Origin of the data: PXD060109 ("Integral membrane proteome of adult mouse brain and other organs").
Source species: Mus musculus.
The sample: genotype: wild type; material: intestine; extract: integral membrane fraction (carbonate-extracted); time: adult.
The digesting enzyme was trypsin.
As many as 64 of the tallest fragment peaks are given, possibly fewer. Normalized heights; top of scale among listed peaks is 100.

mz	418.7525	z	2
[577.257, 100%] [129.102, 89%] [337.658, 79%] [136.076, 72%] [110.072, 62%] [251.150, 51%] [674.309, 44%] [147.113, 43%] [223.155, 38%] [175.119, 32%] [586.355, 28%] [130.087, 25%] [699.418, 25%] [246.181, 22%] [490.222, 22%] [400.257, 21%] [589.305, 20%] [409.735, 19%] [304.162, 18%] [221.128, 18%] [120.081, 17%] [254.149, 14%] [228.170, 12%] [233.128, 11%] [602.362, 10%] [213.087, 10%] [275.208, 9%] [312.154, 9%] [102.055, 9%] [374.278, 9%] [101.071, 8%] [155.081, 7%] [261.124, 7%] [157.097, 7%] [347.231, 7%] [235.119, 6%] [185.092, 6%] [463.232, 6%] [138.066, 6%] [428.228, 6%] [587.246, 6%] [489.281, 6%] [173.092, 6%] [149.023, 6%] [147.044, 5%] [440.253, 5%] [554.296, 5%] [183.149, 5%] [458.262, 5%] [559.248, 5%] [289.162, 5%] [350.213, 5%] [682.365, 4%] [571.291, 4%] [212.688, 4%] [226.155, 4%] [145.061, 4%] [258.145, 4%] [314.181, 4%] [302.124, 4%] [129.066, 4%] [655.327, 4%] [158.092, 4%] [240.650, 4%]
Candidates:
1. HLPDVKK	probable
PTMs: none; Formula: C38H65N11O10; Precursor error: -1.4 ppm; Intensity explained: 34%; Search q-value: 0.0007; Protein's organism: Mus musculus; Neutral mass: 835.490 Da
Fragment ions: {"immonium H": 110.072, "y1-H2O": 129.102, "y1-NH3": 130.087, "y1": 147.113, "a2": 223.155, "b2": 251.150, "y2": 275.208, "internal PDV": 312.154, "y3": 374.278, "internal PDVK": 440.253, "b4": 463.232, "y5": 586.355}